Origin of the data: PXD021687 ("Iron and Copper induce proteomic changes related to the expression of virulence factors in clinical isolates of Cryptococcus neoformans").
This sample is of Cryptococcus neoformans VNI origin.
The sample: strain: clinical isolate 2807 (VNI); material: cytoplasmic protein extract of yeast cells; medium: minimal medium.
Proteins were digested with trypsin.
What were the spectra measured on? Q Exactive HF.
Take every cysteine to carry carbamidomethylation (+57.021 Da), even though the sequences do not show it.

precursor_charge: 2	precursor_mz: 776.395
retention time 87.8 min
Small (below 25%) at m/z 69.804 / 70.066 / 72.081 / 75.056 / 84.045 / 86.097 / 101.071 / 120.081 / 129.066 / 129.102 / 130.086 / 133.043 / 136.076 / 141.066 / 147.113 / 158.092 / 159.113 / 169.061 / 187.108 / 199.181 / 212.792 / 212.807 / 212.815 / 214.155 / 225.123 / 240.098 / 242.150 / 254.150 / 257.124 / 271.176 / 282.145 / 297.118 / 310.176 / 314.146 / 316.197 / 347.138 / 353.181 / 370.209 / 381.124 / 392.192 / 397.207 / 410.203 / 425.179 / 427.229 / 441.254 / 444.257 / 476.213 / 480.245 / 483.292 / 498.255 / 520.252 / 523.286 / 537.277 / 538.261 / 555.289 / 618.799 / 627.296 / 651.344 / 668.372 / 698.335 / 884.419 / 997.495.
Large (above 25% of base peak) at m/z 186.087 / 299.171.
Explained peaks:
  147.11 y1
  310.18 y2
  397.21 y3
  498.26 y4
  627.30 y5
  698.34 y6
  884.42 y7
  997.50 y8
  186.09 b2
  299.17 b3
  427.23 b4
  555.29 b5
  668.37 b6
  129.10 y1-H2O
  130.09 y1-NH3
  480.25 y4-H2O
  618.80 y10-NH3 2+
  169.06 b2-NH3
  282.15 b3-NH3
  410.20 b4-NH3
  537.28 b5-H2O
  538.26 b5-NH3
  651.34 b6-NH3
  158.09 a2
  271.18 a3
  214.16 internal-QL-CO
  242.15 internal-QL
  257.12 internal-QQ
  370.21 internal-QLQ
  483.29 internal-LQQL
  84.05 imm. E-H2O
  86.10 imm. L/I
  101.07 imm. Q
  136.08 imm. Y
Likeliest peptide: GQLQQLWAETSYK
P(correct): 99%
Molecular formula: C70H106N18O22 | Monoisotopic mass: 1550.7729 Da | Bond coverage: 11 of 12 | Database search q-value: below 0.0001 | Protein's organism: Cryptococcus neoformans | Observed mass: 1550.775 Da | Stretches of unproven order: G1-Q2